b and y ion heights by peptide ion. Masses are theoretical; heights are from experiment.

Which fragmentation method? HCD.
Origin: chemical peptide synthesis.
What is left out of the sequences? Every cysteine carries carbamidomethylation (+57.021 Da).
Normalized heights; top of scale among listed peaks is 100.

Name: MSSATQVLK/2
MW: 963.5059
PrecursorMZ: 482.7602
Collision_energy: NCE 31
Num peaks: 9
147.113 14 y1
219.080 26 b2
260.197 13 y2
359.265 11 y3
487.324 5 y4
588.372 28 y5
659.409 22 y6
746.441 82 y7
833.473 100 y8

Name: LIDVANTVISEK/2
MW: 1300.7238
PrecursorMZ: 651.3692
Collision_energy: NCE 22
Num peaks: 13
147.113 20 y1
227.175 69 b2
342.202 30 b3
363.187 22 y3
441.271 17 b4
512.308 12 b5
538.285 10 y10(2+)
594.827 11 y11(2+)
727.398 9 b7
790.430 38 y7
861.468 50 y8
960.536 20 y9
1075.563 100 y10

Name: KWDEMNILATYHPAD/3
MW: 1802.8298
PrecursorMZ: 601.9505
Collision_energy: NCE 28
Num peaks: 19
134.045 20 y1
205.082 5 y2
302.135 43 y3
315.182 4 b2
352.156 8 y6(2+)
387.674 3 y7(2+)
402.671 17 b6(2+)
430.208 3 b3
439.194 18 y4
444.217 3 y8(2+)
459.213 11 b7(2+)
559.251 14 b4
690.292 17 b5
703.305 52 y6
774.342 100 y7
804.334 75 b6
887.426 33 y8
917.419 60 b7
1030.503 4 b8

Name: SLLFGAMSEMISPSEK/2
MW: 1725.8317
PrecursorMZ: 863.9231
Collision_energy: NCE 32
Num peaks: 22
147.113 5 y1
201.123 100 b2
276.155 3 y2
314.207 53 b3
363.187 13 y3
460.240 100 y4
518.297 3 b5
547.272 91 y5
589.334 6 b6
660.356 22 y6
707.323 2 y13(2+)
720.375 2 b7
791.397 23 y7
920.439 17 y8
936.450 3 b9
1007.471 51 y9
1067.490 2 b10
1138.512 41 y10
1209.549 19 y11
1266.570 65 y12
1413.639 35 y13
1526.723 6 y14

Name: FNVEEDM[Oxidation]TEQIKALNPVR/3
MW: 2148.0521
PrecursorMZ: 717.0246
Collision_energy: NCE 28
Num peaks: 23
175.119 17 y1
186.124 10 y3(2+)
262.119 98 b2
361.187 16 b3
371.240 16 y3
399.253 5 y7(2+)
485.283 10 y4
490.230 7 b4
519.825 4 y9(2+)
584.346 7 y10(2+)
598.367 8 y5
634.870 9 y11(2+)
669.404 22 y6
708.387 32 y12(2+)
765.901 38 y13(2+)
797.499 23 y7
830.422 69 y14(2+)
894.943 100 y15(2+)
910.583 9 y8
944.478 71 y16(2+)
1001.499 16 y17(2+)
1038.642 7 y9
1268.732 7 y11

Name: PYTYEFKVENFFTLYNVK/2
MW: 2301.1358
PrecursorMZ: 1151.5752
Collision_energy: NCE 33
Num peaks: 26
147.113 25 y1
246.181 33 y2
261.123 78 b2
360.224 68 y3
362.171 100 b3
523.287 87 y4
525.234 19 b4
636.372 26 y5
654.277 82 b5
709.835 4 b11(2+)
737.419 37 y6
801.345 51 b6
833.893 20 b13(2+)
884.488 29 y7
929.440 40 b7
1021.517 22 y16(2+)
1028.509 39 b8
1031.556 27 y8
1145.599 24 y9
1157.551 25 b9
1271.594 7 b10
1274.642 57 y10
1373.710 47 y11
1418.663 14 b11
1501.805 31 y12
1648.873 19 y13